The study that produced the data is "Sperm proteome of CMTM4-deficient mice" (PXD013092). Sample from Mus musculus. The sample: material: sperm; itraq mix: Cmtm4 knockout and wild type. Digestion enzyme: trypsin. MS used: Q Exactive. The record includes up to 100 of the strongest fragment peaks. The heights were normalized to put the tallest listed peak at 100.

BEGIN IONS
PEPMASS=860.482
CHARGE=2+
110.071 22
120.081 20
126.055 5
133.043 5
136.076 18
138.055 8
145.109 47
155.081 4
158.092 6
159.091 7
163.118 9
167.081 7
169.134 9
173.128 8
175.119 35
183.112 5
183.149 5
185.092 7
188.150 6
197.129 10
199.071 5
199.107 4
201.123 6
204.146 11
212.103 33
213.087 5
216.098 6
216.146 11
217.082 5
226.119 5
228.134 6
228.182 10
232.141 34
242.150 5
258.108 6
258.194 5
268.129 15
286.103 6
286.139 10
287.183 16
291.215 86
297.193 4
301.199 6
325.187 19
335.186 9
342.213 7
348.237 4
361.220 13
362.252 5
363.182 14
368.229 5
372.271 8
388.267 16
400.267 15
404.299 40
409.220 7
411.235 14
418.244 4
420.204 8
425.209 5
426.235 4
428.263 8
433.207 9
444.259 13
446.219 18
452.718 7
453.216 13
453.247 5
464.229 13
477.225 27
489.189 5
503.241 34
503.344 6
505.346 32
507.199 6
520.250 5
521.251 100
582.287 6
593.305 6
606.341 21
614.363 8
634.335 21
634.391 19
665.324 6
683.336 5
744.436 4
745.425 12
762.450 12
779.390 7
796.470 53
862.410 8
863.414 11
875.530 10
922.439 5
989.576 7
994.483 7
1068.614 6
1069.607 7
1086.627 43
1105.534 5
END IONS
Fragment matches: y1 +K[iTRAQ4plex] 291.22, y2 +L 404.30, y3 +T 505.35, y4 +E 634.39, y5 +Q 762.45, y6 +L 875.53, y7 +N 989.58, y8 +P 1086.63, b1 +[iTRAQ4plex]-S 232.14, b2 +M 363.18, b3 +T 464.23, b4 +G 521.25, b5 +I 634.34, y5-H2O 744.44, y5-NH3 745.43, y8-H2O 1068.61, y8-NH3 1069.61, b3-H2O 446.22, b4-H2O 503.24, a1 204.15, a2 335.19, a5 606.34, internal-IPN 325.19, internal-PNLQ 453.25, internal-PNLQE 582.29, internal-PNLQET 683.34, tag ion 145.11
Peptide call: [iTRAQ4plex]-SMTGIPNLQETLK[iTRAQ4plex] (prob. 99%)
Modifications: an iTRAQ 4-plex tag on the N-terminus and an iTRAQ 4-plex tag on K13; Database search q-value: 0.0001; Organism: Mus musculus; Observed mass: 1718.949 Da; Order not fixed by the main ion series: none